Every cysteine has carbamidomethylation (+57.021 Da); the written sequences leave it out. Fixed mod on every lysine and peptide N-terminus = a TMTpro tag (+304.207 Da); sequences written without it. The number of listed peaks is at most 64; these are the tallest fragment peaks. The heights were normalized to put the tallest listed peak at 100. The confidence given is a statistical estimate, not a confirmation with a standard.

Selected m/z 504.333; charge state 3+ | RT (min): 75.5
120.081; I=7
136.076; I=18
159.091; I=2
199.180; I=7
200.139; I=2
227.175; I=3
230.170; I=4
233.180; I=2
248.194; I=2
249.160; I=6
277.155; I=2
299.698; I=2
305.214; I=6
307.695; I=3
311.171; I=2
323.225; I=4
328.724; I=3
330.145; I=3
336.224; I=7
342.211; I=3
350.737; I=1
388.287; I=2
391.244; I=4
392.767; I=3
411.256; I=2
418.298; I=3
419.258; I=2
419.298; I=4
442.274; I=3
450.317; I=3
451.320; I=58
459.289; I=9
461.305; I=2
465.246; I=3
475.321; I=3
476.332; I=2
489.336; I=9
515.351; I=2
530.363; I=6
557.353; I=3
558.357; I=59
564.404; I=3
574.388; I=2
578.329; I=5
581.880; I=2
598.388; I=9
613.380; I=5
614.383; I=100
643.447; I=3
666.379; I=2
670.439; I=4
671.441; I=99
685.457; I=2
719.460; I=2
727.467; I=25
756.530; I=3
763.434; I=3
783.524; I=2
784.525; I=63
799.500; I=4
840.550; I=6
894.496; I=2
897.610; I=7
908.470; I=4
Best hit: PGVLLIYK, about even; else PGVLILYK, about even
Assigned peaks for the leading candidate: 614.38 y2+; 671.44 b4+; 784.53 b5+; 558.36 b3+; 451.32 y1+; 727.47 y3+; 136.08 Y immonium; 459.29 b2+; 897.61 b6+; 199.18 internal LL-CO; 530.36 a3+; 840.55 y4+; 305.21 intact tag; 249.16 internal IY-CO; 227.18 internal LL; 643.45 a4+; 307.70 y2++; 756.53 a5+; 277.16 internal IY

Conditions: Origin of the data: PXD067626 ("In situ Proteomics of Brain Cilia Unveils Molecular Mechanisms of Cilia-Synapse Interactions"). Biological source: Mus musculus. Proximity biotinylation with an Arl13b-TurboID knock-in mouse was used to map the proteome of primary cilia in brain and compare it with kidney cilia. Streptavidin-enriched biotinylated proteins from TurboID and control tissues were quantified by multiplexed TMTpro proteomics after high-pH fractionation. Recorded for this sample: extract: streptavidin-enriched biotinylated proteins; fraction: fraction 11. The peptides result from digestion with trypsin. The method of fragmentation was HCD.